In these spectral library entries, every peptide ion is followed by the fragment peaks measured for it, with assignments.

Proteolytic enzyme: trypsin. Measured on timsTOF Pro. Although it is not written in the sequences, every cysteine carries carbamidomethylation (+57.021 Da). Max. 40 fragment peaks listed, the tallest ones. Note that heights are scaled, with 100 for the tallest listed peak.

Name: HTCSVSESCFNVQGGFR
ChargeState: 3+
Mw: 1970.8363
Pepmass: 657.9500
mz_array: [341.089,377.155,379.211,487.174,495.214,517.185,534.245,547.267,547.303,564.289,567.344,585.243,585.270,600.457,636.766,637.888,652.283,652.331,653.274,656.275,663.352,688.265,690.322,725.246,732.373,751.812,777.401,783.305,788.365,801.316,802.328,870.338,888.346,908.440,924.468,930.377,957.372,1084.505,1085.486,1088.540]
intensity_array: [15,13,15,18,31,14,22,26,21,93,20,60,17,24,14,21,31,23,45,19,63,15,21,16,14,17,100,15,26,23,33,28,21,14,64,17,29,32,22,14]
label: [null,null,"y3+",null,null,null,"y9-NH3++","y5-NH3+",null,"y5+",null,"b5+",null,null,null,null,"parent-NH3+++",null,null,null,"y6+",null,null,null,null,null,"y7+","b7-H2O+",null,"b7+",null,"b8-H2O+","b8+",null,"y8+",null,null,"y9+",null,null]
Confidence: 0.99